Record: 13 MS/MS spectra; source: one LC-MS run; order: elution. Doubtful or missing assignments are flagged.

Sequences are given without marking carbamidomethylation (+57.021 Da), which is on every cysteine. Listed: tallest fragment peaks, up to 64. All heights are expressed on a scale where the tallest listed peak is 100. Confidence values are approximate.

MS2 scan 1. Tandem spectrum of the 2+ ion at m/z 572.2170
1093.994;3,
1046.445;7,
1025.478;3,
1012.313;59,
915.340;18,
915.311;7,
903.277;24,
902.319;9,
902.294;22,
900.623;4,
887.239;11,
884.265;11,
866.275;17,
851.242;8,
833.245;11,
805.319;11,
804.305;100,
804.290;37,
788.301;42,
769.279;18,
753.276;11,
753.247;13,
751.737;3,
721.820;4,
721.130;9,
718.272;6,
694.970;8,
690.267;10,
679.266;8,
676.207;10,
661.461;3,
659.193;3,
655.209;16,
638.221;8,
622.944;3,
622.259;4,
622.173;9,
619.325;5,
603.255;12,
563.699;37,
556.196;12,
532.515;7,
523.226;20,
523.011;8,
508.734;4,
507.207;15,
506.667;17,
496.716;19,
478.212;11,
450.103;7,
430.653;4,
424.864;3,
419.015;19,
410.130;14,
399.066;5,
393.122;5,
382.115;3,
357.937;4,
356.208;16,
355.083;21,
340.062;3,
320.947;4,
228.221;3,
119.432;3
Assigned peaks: -
Candidate sequences: no reliable match

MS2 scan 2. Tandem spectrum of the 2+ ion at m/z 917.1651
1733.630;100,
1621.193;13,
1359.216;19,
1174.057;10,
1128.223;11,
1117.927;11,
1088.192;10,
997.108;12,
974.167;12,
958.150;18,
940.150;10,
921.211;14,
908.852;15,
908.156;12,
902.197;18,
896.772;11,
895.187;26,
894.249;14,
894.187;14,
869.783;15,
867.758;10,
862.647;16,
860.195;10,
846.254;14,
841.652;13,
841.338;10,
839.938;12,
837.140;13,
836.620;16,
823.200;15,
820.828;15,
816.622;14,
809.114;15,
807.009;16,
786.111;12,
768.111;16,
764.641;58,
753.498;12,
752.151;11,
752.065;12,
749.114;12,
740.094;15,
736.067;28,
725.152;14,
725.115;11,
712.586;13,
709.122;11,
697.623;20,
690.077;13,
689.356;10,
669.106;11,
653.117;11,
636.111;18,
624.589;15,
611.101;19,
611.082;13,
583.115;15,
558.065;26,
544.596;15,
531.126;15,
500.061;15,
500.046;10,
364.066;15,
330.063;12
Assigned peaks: -
Candidate sequences: unknown

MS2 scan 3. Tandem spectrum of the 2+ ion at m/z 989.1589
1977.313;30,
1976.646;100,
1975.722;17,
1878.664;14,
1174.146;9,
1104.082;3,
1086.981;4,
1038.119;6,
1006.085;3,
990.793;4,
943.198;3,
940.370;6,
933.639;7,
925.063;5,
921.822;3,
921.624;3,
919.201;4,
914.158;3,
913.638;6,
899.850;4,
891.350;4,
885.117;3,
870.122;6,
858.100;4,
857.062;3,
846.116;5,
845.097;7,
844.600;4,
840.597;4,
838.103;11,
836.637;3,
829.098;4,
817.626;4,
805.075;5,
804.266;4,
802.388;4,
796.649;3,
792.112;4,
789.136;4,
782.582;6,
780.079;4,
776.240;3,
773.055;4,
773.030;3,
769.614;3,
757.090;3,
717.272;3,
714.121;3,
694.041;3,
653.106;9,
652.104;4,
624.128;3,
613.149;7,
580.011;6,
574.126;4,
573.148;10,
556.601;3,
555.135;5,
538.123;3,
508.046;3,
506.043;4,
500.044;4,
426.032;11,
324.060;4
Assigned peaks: -
Candidate sequences: unknown

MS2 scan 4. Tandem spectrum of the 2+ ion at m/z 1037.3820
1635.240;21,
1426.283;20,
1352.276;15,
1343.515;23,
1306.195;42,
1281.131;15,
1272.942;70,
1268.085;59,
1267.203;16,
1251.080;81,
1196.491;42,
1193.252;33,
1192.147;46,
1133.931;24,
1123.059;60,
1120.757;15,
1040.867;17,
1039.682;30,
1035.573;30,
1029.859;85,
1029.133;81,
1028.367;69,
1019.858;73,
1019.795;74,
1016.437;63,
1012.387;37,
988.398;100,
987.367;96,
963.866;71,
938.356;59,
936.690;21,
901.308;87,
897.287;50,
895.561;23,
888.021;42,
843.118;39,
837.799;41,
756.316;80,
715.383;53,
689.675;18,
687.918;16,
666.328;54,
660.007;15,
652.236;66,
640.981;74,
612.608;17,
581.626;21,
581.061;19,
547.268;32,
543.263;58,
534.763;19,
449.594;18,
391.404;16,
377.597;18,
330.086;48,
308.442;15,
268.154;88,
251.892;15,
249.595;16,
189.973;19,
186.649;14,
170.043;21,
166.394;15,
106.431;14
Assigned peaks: -
Candidate sequences: no peptide assigned

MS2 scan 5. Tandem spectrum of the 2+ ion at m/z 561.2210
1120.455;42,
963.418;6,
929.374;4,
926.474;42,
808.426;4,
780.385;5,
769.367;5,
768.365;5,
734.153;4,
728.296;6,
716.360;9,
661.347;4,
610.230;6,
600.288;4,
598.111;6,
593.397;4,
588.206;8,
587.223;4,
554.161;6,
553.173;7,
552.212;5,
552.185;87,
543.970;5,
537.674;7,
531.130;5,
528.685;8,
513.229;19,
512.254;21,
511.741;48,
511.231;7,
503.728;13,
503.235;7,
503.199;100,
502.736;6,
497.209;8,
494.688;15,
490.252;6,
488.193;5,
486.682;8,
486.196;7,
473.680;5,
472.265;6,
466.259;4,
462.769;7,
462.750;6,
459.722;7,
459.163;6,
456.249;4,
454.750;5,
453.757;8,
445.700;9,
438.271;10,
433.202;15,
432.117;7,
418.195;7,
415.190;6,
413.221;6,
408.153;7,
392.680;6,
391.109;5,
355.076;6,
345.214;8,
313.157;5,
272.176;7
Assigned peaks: -
Candidate sequences: unidentified

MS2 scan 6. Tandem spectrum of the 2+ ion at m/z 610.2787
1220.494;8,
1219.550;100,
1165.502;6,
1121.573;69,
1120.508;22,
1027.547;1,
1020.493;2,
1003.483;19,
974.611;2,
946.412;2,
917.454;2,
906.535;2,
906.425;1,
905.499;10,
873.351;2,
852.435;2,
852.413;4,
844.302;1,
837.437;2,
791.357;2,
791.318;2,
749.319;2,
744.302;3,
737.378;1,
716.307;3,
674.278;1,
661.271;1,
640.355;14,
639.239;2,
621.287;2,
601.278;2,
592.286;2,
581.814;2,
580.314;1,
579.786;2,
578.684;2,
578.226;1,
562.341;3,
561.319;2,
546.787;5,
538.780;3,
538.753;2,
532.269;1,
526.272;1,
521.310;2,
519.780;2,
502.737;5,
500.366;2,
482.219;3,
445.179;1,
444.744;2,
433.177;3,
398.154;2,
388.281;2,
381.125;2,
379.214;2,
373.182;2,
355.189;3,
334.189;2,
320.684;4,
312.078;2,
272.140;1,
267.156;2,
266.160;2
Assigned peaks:
m/z 640.355: y5+
m/z 320.684: y5++
m/z 906.425: y7+ +VS[Phospho]
m/z 1003.483: y8+ +P
m/z 272.140: y2-H2O+
m/z 526.272: y4-NH3+
m/z 355.189: y6-H3PO4++
m/z 905.499: y8-H3PO4+
m/z 482.219: b5-H3PO4+
m/z 601.278: p-H2O++
m/z 1219.550: p+
Candidate sequences: {"SEPVS[Phospho]PPRDR": "65%", "anything else": "35%"}

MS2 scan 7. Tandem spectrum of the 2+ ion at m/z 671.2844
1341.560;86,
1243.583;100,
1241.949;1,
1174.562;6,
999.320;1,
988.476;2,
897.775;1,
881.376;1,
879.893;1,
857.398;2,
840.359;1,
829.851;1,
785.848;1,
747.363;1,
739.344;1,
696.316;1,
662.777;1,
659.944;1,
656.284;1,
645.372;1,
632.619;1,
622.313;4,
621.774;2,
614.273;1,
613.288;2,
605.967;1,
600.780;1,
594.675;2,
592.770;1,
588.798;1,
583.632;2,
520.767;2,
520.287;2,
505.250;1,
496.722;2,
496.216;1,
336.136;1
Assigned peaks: -
Candidate sequences: none found

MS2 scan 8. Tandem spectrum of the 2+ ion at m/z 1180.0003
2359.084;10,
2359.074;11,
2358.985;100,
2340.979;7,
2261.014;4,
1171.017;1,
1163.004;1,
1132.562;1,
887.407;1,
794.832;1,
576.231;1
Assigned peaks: -
Candidate sequences: none found

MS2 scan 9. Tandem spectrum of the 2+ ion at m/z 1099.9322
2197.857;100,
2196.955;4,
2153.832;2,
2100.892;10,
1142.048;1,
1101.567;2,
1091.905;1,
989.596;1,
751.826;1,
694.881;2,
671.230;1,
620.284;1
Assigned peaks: -
Candidate sequences: unidentified

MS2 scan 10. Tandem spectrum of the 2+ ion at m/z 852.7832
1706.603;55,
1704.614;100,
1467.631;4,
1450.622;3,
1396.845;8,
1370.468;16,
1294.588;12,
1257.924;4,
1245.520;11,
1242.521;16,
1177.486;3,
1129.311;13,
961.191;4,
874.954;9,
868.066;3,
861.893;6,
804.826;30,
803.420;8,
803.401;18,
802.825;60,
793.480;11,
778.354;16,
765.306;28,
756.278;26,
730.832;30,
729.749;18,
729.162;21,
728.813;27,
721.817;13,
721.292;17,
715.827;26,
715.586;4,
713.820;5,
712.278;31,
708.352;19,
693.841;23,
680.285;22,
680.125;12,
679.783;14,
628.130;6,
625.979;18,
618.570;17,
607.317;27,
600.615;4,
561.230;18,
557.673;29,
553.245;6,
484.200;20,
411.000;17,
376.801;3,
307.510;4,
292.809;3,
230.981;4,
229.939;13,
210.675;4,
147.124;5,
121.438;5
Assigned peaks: -
Candidate sequences: no confident match

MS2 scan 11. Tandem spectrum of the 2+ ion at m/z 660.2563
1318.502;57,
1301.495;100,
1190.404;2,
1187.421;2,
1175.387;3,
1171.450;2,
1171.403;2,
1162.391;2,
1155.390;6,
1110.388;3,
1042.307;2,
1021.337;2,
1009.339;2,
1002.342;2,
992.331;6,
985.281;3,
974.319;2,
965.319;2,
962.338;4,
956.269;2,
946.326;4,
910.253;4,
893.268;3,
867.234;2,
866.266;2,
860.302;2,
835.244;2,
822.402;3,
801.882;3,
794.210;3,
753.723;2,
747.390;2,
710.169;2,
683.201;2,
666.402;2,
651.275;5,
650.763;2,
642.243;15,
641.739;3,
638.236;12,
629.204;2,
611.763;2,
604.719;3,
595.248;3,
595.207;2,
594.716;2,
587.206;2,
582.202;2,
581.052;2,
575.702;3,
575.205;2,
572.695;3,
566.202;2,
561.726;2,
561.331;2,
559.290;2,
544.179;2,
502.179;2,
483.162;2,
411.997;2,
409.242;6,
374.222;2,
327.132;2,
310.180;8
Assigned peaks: -
Candidate sequences: not identified

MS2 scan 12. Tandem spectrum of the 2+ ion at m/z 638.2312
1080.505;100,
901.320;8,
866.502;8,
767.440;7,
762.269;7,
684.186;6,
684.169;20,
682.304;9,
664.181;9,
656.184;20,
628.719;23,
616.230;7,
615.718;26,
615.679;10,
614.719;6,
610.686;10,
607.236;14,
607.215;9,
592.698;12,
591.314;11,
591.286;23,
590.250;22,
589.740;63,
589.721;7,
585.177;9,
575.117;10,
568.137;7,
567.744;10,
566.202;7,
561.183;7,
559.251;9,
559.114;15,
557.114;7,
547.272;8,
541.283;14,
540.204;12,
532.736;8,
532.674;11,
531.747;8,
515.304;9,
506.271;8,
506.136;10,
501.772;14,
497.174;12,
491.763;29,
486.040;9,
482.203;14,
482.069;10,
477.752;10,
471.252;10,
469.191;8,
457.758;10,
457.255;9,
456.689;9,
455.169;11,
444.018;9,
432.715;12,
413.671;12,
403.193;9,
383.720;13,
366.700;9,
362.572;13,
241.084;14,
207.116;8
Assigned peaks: -
Candidate sequences: unassigned

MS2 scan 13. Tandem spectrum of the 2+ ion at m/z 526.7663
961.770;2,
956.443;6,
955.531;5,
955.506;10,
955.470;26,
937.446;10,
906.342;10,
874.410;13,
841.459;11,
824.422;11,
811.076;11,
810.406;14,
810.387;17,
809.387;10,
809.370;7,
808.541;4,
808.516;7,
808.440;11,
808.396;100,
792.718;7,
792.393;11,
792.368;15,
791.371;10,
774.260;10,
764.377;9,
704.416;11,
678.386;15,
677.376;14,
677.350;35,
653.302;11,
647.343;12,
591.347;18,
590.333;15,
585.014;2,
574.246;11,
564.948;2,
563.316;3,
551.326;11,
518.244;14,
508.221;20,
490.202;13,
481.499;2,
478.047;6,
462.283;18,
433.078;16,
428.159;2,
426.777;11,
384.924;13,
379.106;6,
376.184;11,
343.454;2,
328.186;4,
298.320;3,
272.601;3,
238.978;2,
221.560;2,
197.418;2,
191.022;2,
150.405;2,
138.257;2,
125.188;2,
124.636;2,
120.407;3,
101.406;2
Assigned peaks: -
Candidate sequences: unknown

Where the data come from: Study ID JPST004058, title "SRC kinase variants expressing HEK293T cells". Sampled organism(s): Homo sapiens. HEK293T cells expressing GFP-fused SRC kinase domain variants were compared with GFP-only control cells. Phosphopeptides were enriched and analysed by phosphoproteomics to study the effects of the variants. Digested with trypsin.